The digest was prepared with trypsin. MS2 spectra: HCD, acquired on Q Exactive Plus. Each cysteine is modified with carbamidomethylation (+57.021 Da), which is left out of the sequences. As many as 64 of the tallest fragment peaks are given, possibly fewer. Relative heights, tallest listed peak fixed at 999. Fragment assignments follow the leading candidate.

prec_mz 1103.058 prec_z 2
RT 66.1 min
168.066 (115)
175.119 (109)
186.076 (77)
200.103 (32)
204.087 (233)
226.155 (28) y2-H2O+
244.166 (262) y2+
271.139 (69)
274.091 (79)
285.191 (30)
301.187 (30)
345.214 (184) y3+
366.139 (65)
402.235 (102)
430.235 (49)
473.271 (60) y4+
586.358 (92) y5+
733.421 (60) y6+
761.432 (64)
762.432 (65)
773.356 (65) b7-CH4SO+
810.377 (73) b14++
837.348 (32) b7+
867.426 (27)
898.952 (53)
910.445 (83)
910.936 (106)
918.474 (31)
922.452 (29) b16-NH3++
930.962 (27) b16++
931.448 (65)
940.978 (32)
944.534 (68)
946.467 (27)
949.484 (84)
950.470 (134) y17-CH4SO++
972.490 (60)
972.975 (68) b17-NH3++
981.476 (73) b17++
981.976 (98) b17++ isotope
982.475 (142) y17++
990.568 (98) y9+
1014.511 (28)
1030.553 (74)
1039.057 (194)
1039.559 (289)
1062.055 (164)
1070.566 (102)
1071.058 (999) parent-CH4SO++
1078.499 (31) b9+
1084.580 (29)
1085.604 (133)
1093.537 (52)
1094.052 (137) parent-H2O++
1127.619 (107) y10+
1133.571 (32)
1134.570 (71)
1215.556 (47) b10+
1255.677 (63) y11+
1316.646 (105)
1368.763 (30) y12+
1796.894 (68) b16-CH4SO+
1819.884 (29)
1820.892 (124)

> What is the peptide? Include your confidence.
LKGEM(+15.99)M(+15.99)DLQHGSLFLQTPK
How sure: almost certain, 99%

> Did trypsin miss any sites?
1 missed, following K2.

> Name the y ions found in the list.
y2, y3, y4, y5, y6, y9, y10, y11, y12 and y17.

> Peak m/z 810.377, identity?
What appears at m/z 810.377 is b14++, namely the first 14 residues (LKGEMMDLQHGSLF), charge 2+.